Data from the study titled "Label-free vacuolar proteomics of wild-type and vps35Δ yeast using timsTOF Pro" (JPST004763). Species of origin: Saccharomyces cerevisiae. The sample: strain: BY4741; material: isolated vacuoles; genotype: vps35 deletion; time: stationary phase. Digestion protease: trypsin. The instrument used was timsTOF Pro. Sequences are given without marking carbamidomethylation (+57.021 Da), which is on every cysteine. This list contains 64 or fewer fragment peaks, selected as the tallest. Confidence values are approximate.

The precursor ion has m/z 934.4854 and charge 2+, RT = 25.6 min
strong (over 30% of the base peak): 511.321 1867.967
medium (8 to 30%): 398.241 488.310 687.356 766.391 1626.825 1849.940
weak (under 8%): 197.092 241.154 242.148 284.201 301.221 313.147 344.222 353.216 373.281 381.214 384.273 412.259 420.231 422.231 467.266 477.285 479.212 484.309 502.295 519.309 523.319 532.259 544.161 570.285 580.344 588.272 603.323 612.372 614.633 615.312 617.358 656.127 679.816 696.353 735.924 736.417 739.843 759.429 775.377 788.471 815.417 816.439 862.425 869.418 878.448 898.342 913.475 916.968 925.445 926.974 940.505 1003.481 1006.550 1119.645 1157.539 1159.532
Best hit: LQVGITVDEFYDDILK
Estimated confidence: 0.99
Alternative assignments: none in contention
PTMs: none | Theoretical neutral mass: 1866.9615 Da | Matched intensity: 51% | Cleavages seen: 10 of 15 | Protein: Alpha-mannosidase (AMS1, P22855) | Residues the ladder does not order: L1-Q2, V3-G4, D8-E9, I14-K16
Ions assigned:
242.148  b2+
373.281  y3+
381.214  b4-NH3+
398.241  b4+
488.310  y4+
511.321  b5+
603.323  y5+
612.372  b6+
766.391  y6+
869.418  y15-NH3++
913.475  y7+
1157.539  y9+
1626.825  y14+
1867.967  parent+